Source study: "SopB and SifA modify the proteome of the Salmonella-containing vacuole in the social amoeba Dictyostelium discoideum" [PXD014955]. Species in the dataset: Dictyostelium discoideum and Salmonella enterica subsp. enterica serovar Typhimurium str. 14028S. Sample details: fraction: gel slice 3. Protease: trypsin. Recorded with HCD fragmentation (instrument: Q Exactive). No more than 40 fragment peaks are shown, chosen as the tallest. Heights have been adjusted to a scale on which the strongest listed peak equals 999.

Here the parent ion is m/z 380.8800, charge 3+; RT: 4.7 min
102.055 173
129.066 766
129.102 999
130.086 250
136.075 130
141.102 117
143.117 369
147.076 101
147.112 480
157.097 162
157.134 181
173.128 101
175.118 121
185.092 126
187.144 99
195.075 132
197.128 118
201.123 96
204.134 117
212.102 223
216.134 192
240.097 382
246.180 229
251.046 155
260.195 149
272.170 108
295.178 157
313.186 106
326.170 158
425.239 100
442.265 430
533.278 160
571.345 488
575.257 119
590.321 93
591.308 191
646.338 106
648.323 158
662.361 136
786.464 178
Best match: EQPSKPVEVK (near certain)
Matched intensity: 48%; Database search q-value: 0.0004; From protein: Zipper-like domain-containing protein (zipA, Q54L07); Residues: 70-79; Species: Dictyostelium discoideum
Matched peaks: 102.055: a1; 129.102: y1-H2O; 130.086: y1-NH3; 147.112: y1; 240.097: b2-H2O; 246.180: y2; 295.178: y8+++; 313.186: int. PSK; 326.170: int. PVE; 425.239: int. PVEV; 442.265: y8++; 571.345: y5; 786.464: y7